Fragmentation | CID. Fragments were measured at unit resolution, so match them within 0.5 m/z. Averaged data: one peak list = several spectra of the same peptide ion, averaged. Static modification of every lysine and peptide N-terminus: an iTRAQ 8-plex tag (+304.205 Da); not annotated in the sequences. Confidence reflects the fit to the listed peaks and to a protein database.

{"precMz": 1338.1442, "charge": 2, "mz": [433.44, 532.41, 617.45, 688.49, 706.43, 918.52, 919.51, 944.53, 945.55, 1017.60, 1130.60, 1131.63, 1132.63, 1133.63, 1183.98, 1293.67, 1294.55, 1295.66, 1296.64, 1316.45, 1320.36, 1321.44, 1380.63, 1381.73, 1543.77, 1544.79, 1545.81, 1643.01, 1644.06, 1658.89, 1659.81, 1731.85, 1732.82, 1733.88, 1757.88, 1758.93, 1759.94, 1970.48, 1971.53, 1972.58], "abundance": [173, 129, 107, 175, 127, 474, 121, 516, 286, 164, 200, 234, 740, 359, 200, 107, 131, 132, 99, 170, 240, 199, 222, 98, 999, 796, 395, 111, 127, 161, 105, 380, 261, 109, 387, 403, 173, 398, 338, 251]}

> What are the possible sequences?
QVSSPDVDYSYGEPTEMLTPR
Confidence: very high, 99%
Competing matches: -

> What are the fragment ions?
433.44 (b1); 532.41 (b2); 617.45 (y5); 688.49 (b4-H2O); 706.43 (b4); 918.52 (b6); 919.51 (b6+i); 944.53 (y8); 945.55 (y8+i); 1017.60 (b7); 1130.60 (y10); 1132.63 (b8); 1133.63 (b8+i); 1293.67 (y11); 1295.66 (b9); 1296.64 (b9+i); 1380.63 (y12); 1381.73 (y12+i); 1543.77 (y13); 1544.79 (y13+i); 1658.89 (y14); 1659.81 (y14+i); 1731.85 (b13); 1732.82 (b13+i); 1757.88 (y15); 1758.93 (y15+i)

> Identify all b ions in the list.
b1, b2, b4, b6, b7, b8, b9 and b13.